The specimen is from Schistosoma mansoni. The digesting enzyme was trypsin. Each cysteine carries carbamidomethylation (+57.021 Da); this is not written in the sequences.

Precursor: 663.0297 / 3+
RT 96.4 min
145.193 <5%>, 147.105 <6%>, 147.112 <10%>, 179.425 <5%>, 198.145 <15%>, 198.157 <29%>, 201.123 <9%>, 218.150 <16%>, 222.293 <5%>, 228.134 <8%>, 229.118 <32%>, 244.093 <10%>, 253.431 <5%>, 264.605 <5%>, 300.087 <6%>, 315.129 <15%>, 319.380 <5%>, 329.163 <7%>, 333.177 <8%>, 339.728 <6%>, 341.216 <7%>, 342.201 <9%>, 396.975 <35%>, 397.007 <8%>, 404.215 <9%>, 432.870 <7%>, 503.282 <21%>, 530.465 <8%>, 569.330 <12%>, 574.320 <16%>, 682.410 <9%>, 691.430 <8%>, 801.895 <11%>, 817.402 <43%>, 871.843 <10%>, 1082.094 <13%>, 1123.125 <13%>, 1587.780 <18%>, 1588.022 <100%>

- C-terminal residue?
  K, that is, lysine.

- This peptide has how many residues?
  18 residues long.

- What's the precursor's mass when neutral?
  Computed: 1986.067 Da. Method: (m/z − 1.00728) × 3.

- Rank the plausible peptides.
  VEIINLFELVNEAVADAK - high, 99%

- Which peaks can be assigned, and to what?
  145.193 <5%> [n/a], 147.105 <6%> [n/a], 147.112 <10%> [y(1)], 179.425 <5%> [n/a], 198.145 <15%> [n/a], 198.157 <29%> [n/a], 201.123 <9%> [a(2)], 218.150 <16%> [y(2)], 222.293 <5%> [n/a], 228.134 <8%> [n/a], 229.118 <32%> [b(2)], 244.093 <10%> [n/a], 253.431 <5%> [n/a], 264.605 <5%> [n/a], 300.087 <6%> [n/a], 315.129 <15%> [int NEA], 319.380 <5%> [n/a], 329.163 <7%> [n/a], 333.177 <8%> [y(3)], 339.728 <6%> [n/a], 341.216 <7%> [int IIN], 342.201 <9%> [b(3)], 396.975 <35%> [n/a], 397.007 <8%> [n/a], 404.215 <9%> [y(4)], 432.870 <7%> [n/a], 503.282 <21%> [y(5)], 530.465 <8%> [n/a], 569.330 <12%> [b(5)], 574.320 <16%> [y(6)], 682.410 <9%> [b(6)], 691.430 <8%> [n/a], 801.895 <11%> [n/a], 817.402 <43%> [y(8)], 871.843 <10%> [n/a], 1082.094 <13%> [n/a], 1123.125 <13%> [n/a], 1587.780 <18%> [n/a], 1588.022 <100%> [n/a]